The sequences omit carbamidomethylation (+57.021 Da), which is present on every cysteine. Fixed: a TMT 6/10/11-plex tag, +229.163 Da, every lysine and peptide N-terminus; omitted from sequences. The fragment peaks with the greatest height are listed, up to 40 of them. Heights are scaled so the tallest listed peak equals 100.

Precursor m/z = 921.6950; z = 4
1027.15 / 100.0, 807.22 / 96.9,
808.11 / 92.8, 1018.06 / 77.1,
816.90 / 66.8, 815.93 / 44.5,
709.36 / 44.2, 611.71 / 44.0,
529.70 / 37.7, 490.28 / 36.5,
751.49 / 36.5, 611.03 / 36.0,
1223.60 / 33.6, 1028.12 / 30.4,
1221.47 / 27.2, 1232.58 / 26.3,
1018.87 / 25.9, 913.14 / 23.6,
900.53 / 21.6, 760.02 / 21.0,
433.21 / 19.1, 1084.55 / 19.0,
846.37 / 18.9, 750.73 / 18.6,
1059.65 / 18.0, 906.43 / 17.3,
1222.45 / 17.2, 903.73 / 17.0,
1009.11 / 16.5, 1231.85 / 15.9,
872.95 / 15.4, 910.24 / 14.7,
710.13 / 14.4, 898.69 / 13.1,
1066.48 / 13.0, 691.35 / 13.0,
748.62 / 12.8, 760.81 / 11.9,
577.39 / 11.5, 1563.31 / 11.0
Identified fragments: 433.21 [y2 +GK], 490.28 [y3 +G], 577.39 [y4 +S], 691.35 [y6 +GG], 1027.15 [y25^2], 1232.58 [y29^2], 529.70 [b6^2], 1221.47 [b7 +Y], 611.71 [b7^2], 709.36 [b9^2 +PV], 760.02 [b10^2 +T], 816.90 [b11^2 +L], 1222.45 [b7 13C]
Best hit: HFTEQWYPVTLPTGSGGSGGMGSGGGGGSGGGSGGK
Posterior probability: 90%
Modified residues: only the fixed ones | Elemental formula: C152[13C]8H241N43[15N]2O53S | Calculated mass: 3682.7476 Da | Matched intensity: 38% | Precursor neutral mass: 3682.751 Da | Order not shown by the fragments: H1-W6, P8-V9, P12-G30, G35-K36

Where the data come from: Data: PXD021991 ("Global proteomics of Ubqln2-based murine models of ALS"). The study's record names Homo sapiens and Mus musculus. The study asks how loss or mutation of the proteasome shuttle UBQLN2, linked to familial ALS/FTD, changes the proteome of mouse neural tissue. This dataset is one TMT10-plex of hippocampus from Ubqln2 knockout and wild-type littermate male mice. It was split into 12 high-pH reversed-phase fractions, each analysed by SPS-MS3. Recorded for this sample: material: hippocampus; tmt channels: Ubqln2 knockout and wild type littermates mixed; method: TMT10-plex SPS-MS3, Orbitrap Fusion; fraction: 1. The proteins were cleaved with trypsin. Peptides were fragmented with CID. MS2 resolution: low (0.5 m/z tolerance).